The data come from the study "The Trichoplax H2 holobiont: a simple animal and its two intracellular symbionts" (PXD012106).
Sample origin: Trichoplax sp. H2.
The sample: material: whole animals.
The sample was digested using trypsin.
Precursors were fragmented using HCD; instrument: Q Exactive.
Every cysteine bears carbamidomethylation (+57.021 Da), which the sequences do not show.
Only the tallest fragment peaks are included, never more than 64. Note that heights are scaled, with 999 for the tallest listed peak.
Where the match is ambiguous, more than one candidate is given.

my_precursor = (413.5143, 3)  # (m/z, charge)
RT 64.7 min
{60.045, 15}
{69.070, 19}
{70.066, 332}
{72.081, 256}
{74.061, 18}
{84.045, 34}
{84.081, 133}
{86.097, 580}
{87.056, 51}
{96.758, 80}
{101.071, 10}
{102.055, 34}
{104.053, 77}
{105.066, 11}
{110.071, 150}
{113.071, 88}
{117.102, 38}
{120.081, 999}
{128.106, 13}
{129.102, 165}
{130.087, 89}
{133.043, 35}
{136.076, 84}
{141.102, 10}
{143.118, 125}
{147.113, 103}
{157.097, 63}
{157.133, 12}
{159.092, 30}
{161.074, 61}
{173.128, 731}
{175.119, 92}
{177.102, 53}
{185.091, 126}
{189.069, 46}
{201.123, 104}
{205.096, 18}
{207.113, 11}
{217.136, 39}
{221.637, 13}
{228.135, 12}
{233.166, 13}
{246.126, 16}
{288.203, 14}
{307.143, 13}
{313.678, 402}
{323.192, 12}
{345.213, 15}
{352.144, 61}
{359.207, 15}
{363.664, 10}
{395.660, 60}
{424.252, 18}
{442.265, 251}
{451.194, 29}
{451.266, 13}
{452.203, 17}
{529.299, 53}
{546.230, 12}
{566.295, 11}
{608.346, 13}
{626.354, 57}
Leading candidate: FGMLSHDGSCK
Estimated probability: 0.99
Mods: only the fixed ones
Molecular formula: C51H79N15O17S2
Calculated monoisotopic mass: 1237.5220 Da
Explained intensity: 43%
Precursor neutral mass: 1237.521 Da
Stretches of unproven order: H6-D7, G8-S9
Matched peaks: 60.05: imm. S; 74.06: y_1 2+; 84.08: imm. K-NH3; 86.10: imm. L/I; 104.05: imm. M; 110.07: imm. H; 120.08: imm. F; 129.10: y_1-H2O; 130.09: y_1-NH3; 133.04: imm. C(cam); 147.11: y_1; 177.10: a_2; 205.10: b_2; 307.14: y_2; 352.14: y_6 2+; 395.66: y_7 2+; 451.19: y_4; 452.20: y_8 2+; 546.23: y_10 2+